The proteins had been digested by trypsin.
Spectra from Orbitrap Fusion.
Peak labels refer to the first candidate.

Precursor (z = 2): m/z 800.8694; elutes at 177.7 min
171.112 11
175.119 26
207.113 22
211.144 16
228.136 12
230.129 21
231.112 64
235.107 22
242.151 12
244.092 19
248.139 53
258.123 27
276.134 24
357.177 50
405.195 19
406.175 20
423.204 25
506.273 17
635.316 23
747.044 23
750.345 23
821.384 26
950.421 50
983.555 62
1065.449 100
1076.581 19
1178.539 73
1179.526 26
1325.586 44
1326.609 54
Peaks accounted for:
* 175.119 = y1
* 506.273 = y4
* 635.316 = y5
* 750.345 = y6
* 821.384 = y7
* 950.421 = y8
* 1065.449 = y9
* 1178.539 = y10
* 1325.586 = y11
* 276.134 = b2
* 423.204 = b3
* 258.123 = b2-H2O
* 405.195 = b3-H2O
* 406.175 = b3-NH3
* 248.139 = a2
Matches:
* QFFLDEADEMLSR (99%)
PTMs: none
Chemical formula: C70H105N17O24S
Calculated mass: 1599.7239 Da
Precursor error: +0.2 ppm
Explained intensity: 56%
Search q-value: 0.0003
Observed mass: 1599.724 Da